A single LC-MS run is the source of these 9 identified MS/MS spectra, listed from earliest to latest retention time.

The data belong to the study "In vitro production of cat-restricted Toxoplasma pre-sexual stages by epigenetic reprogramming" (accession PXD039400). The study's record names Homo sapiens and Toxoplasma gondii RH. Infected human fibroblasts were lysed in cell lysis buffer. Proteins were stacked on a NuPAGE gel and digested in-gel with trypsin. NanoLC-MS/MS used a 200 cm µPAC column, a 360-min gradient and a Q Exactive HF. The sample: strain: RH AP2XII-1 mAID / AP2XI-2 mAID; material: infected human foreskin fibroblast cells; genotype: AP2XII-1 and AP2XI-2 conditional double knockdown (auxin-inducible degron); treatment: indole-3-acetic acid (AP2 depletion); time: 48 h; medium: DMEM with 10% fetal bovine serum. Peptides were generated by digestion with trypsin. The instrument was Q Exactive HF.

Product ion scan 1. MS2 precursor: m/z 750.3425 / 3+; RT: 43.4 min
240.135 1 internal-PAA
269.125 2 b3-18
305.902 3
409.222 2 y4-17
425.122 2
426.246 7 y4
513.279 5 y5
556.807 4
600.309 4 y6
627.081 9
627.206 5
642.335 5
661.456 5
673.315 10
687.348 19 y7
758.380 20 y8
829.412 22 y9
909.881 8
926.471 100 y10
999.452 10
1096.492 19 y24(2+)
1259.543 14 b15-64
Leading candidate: GTQTSATGSAGAGEM[Oxidation]PAASSSPPGR
Assignment confidence: fairly confident
Chemical formula: C88H145N29O38S | Share of listed intensity explained: 78% | Bond coverage: 8 of 24 | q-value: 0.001 | Precursor neutral mass: 2248.006 Da | Order not shown by the fragments: T2-M15, P22-R25

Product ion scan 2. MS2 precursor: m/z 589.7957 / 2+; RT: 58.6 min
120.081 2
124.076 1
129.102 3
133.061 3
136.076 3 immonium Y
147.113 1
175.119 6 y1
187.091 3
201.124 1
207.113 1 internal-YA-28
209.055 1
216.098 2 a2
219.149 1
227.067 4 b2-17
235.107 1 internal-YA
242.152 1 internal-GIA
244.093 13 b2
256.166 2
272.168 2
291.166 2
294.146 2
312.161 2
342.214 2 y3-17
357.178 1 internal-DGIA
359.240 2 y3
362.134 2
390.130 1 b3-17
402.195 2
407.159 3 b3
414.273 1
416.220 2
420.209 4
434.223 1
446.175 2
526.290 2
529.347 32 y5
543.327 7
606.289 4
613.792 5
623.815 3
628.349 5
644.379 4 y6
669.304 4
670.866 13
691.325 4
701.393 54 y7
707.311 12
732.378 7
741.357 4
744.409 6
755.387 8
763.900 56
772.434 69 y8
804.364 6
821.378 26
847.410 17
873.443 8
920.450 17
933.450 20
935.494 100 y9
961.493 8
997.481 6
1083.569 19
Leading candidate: DQYAGDGIAIR
Assignment confidence: confident
Chemical formula: C50H79N15O18 | Share of listed intensity explained: 49% | Bond coverage: 7 of 10 | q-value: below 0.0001 | Precursor neutral mass: 1177.577 Da | Order not shown by the fragments: D1-Q2, G7-I8, A9-I10
Apparently also in the isolation window: GVVVNTWEGSK (2+, m/z 588.31): y1 147.113, b3 256.166, y3 291.166, y4 420.209, y5 606.289, y7 821.378, y8 920.450

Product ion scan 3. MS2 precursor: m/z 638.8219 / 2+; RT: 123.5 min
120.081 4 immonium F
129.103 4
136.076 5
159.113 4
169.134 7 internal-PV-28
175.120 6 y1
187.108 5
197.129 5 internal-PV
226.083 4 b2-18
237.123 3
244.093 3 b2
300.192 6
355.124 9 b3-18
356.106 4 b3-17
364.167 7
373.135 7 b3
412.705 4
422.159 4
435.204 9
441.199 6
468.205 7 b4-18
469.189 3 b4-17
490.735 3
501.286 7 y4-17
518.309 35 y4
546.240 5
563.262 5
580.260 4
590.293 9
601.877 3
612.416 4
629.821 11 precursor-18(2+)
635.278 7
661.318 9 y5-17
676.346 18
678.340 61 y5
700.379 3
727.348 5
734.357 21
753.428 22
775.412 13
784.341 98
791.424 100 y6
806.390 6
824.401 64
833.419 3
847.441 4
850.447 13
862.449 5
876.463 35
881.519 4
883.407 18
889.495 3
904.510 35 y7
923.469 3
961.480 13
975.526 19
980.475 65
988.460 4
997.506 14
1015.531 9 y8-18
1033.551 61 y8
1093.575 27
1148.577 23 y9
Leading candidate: QDEILC[Carbamidomethyl]PVFR
Assignment confidence: confident
Chemical formula: C56H89N15O17S | Share of listed intensity explained: 42% | Bond coverage: 7 of 9 | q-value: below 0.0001 | Protein's organism: Toxoplasma gondii | Precursor neutral mass: 1275.629 Da | Order not shown by the fragments: P7-F9
Apparently also in the isolation window: EGMNIVEAMER (2+, m/z 639.80): y3 435.204, y5 635.278, y7 847.441, y8 961.480

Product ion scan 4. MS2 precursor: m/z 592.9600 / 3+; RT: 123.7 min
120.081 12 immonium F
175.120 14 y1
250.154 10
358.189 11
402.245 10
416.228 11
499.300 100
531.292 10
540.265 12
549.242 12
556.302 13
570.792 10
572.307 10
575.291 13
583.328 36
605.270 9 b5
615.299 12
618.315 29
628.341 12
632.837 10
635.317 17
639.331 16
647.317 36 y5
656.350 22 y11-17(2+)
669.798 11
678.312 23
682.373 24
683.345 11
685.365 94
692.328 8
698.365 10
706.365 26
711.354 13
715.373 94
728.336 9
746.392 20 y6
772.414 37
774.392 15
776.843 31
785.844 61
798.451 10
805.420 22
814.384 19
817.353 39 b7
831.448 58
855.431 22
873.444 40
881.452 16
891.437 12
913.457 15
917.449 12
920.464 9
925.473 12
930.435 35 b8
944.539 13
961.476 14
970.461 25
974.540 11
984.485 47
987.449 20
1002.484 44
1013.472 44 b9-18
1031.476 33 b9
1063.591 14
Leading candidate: DGEFRPDLTVM[Oxidation]DIPR
Assignment confidence: fairly confident
Chemical formula: C76H121N21O26S | Share of listed intensity explained: 17% | Bond coverage: 6 of 14 | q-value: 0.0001 | Precursor neutral mass: 1775.858 Da | Order not shown by the fragments: D1-R5, P6-D7, M11-P14

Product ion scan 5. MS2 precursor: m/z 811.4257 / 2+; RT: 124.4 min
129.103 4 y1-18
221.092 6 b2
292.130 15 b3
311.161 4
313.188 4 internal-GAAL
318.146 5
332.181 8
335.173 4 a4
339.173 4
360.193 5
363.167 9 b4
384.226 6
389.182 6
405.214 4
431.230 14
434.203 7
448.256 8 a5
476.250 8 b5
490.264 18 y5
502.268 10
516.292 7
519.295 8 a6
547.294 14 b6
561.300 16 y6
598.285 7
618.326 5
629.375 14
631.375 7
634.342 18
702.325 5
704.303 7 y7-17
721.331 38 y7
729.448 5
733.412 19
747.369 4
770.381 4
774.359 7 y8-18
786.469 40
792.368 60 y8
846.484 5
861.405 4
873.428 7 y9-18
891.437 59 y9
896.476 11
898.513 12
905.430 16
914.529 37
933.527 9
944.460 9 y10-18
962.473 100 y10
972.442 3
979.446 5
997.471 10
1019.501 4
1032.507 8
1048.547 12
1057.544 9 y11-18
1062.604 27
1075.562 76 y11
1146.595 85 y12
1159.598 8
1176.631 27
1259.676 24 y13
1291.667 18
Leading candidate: YGAALALAVAC[Carbamidomethyl]AGTGQK
Assignment confidence: confident
Chemical formula: C70H116N20O22S | Share of listed intensity explained: 58% | Bond coverage: 11 of 16 | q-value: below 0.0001 | Precursor neutral mass: 1620.837 Da | Order not shown by the fragments: Y1-G2, G13-K17
Apparently also in the isolation window: FKAEYEQTAGQEDSLVSSLEAK (3+, m/z 810.73): y6 634.342, y7 733.412, y9 933.527, b8 997.471, y10 1048.547

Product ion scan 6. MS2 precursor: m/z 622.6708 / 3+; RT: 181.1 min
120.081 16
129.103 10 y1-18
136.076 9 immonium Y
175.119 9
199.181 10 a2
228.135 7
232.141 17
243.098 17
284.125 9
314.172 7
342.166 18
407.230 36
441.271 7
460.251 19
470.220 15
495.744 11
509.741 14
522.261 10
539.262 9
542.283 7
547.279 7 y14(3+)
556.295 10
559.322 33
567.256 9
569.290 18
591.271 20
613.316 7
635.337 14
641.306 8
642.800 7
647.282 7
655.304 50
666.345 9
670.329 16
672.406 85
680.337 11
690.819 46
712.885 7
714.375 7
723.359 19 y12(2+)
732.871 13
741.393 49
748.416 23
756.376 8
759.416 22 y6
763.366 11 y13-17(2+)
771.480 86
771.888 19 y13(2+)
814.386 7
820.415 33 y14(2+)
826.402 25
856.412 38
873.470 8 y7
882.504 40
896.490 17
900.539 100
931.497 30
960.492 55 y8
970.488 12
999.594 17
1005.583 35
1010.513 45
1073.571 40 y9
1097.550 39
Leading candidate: LLPPDAWLSNHYQALK
Assignment confidence: fairly confident
Chemical formula: C88H132N22O23 | Share of listed intensity explained: 17% | Bond coverage: 7 of 15 | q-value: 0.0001 | Precursor neutral mass: 1864.991 Da | Order not shown by the fragments: D5-W7, H11-K16

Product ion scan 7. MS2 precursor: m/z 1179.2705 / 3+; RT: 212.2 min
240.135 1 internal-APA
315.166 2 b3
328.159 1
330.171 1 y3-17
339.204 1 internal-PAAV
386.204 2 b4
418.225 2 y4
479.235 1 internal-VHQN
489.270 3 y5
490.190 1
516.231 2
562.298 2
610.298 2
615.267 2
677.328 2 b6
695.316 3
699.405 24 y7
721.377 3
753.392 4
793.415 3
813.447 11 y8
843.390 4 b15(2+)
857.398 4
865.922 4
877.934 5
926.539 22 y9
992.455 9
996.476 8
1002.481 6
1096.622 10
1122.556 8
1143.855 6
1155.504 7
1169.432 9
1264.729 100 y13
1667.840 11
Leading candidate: SVQAQYSQVHQNVSELADTDAPAAVLNPLAAAEK
Assignment confidence: fairly confident
Chemical formula: C152H243N43O54 | Share of listed intensity explained: 62% | Bond coverage: 10 of 33 | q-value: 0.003 | Protein's organism: Toxoplasma gondii | Precursor neutral mass: 3534.790 Da | Order not shown by the fragments: S1-Q3, Q5-Y6, S7-E15, L16-A21, P22-V25, P28-L29, A31-K34

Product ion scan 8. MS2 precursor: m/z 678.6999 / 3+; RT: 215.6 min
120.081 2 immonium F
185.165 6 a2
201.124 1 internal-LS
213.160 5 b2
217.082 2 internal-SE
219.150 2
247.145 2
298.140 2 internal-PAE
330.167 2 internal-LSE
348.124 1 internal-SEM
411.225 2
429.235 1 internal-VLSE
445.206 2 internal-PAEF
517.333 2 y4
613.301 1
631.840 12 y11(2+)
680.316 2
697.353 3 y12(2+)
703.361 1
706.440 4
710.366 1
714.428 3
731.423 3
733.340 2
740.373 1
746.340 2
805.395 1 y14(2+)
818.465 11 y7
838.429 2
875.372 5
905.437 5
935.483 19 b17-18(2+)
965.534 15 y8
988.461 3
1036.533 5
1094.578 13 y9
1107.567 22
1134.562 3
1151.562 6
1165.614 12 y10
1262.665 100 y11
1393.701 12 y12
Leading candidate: LVVLSEMPAEFSVDELKK
Assignment confidence: confident
Chemical formula: C92H152N20O29S | Share of listed intensity explained: 75% | Bond coverage: 9 of 17 | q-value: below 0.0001 | Protein's organism: Toxoplasma gondii | Precursor neutral mass: 2033.078 Da | Order not shown by the fragments: L1-V2, V3-L4, S5-E6, S12-D14, E15-K18

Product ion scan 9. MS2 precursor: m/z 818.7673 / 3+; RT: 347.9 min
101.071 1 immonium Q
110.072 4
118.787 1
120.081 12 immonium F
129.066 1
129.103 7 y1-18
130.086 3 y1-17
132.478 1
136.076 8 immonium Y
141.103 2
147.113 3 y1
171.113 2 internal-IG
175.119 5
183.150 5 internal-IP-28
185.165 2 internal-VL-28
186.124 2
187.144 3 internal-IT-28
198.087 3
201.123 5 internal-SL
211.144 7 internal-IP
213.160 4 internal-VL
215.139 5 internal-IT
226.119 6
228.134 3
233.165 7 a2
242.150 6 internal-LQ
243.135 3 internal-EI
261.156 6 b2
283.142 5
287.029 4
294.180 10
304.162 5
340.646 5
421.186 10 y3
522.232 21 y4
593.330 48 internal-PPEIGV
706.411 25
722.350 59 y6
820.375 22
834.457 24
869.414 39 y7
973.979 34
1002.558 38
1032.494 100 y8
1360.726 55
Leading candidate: FIPPEIGVLQSLQYFSITC[Carbamidomethyl]NK
Assignment confidence: fairly confident
Chemical formula: C114H176N26O32S | Share of listed intensity explained: 59% | Bond coverage: 7 of 20 | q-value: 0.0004 | Protein's organism: Homo sapiens | Precursor neutral mass: 2453.280 Da | Order not shown by the fragments: F1-I2, P3-Q13, S16-I17, C19-N20